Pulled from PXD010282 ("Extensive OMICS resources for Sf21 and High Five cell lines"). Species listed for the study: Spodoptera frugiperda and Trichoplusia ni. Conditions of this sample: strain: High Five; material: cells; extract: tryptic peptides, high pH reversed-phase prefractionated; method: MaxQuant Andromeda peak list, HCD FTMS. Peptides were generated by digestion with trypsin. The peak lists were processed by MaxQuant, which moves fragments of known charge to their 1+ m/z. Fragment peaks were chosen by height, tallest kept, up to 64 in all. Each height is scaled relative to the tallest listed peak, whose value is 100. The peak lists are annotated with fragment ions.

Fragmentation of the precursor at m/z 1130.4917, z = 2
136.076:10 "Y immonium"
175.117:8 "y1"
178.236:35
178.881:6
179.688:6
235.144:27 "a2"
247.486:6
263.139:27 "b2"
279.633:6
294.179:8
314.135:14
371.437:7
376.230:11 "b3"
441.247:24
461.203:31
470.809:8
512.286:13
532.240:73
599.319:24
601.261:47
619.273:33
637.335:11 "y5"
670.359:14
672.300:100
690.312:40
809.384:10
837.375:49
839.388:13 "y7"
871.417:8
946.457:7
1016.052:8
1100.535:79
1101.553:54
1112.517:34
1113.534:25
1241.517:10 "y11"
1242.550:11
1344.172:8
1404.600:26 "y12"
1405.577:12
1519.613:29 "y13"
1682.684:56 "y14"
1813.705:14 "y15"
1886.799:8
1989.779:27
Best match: VYIAMYDYEASDSDEVSFR 99%
Chemical formula: C100H142N22O36S
Calculated mass: 2258.9678 Da
Error: +0.5 ppm
Intensity explained: 22%
Bond coverage: 10 of 18
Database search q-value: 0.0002
From protein: LIM and SH3 domain protein Lasp (LOC113500321, A0A7E5W8R7)
Location: 366-384
Measured neutral mass: 2258.969 Da
Order taken from the database: V1-Y2, E9-D12, S13-D14, E15-F18